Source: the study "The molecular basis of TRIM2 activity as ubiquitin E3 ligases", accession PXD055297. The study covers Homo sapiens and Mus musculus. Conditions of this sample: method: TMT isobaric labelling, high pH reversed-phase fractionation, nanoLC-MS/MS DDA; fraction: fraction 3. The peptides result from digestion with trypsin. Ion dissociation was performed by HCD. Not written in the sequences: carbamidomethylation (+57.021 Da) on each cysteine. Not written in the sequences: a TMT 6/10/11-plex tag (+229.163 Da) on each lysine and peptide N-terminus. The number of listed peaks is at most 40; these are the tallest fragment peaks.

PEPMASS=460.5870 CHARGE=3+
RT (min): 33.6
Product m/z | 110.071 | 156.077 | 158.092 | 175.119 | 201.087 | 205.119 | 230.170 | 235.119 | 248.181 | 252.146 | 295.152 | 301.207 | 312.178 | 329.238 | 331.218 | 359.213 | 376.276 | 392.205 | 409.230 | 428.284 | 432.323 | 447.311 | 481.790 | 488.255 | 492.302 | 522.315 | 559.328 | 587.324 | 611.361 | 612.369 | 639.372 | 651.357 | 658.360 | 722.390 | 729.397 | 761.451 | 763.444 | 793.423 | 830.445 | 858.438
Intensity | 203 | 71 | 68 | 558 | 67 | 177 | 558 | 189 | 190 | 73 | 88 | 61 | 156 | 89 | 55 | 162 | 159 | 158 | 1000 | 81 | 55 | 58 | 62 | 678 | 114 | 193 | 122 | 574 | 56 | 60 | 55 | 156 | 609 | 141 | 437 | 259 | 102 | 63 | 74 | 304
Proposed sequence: EEVAAEIPHR [0.99]
PTMs: only the fixed ones; Calculated monoisotopic mass: 1378.7408 Da; Intensity explained: 81%; Observed mass: 1378.739 Da; Order not shown by the fragments: none
Peak labels:
110.071 → imm(H)
158.092 → y1-NH3
175.119 → y1
201.087 → internal AE
205.119 → y3^2
230.170 → whole tag
235.119 → internal PH
295.152 → y2-NH3
312.178 → y2
331.218 → a1
359.213 → b1
392.205 → y3-NH3
409.230 → y3
488.255 → b2
522.315 → y4
559.328 → a3
587.324 → b3
651.357 → y5
658.360 → b4
722.390 → y6
729.397 → b5
830.445 → a6
858.438 → b6